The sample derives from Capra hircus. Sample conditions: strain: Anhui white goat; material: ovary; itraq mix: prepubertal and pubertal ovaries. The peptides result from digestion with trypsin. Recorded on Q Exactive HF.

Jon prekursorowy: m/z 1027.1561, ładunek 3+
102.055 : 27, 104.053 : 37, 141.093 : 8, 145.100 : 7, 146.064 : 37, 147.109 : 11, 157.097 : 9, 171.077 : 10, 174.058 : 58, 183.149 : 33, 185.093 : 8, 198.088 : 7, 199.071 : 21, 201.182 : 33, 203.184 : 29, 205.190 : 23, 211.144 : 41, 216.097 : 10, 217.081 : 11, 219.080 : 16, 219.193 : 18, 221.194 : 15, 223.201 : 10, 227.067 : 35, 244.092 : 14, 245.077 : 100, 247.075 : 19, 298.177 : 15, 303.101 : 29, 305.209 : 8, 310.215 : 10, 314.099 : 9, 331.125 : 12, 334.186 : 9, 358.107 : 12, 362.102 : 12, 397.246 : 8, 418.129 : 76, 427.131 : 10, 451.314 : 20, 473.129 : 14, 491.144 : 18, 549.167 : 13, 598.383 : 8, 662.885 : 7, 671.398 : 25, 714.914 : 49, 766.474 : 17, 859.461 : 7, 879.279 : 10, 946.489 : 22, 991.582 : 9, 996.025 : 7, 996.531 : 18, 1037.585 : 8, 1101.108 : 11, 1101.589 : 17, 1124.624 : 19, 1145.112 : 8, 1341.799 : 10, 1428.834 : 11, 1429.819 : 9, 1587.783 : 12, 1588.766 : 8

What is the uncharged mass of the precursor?
Result 3078.446 Da; calc: (m/z − 1.00728) × 3.

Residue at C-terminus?
K (lysine).

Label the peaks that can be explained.
immonium E 102.055, immonium M 104.053, a1 146.064, b1 174.058, int. SPL 298.177, b2 303.101, intact tag 305.209, int. DQS 331.125, int. DMD 362.102, int. SPLV 397.246, b3 418.129, y1 451.314, int. EDMD 491.144, b4 549.167, y2 598.383, y9-NH3^2+ 662.885, y9^2+ 671.398, y10^2+ 714.914, y4 766.474, y13^2+ 859.461, b7 879.279, y15^2+ 946.489, y6 991.582, y16^2+ 996.025, y18^2+ 1101.108, y9 1341.799, y10 1428.834

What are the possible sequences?
(+42.01)-MEDMDQSPLVSSSSDSPPRPQPAFK(+304.21)
Posterior probability: 99%

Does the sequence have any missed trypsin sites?
None present.

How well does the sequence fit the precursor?
That is an error of -3.8 ppm, since the calculated m/z is 1027.1600.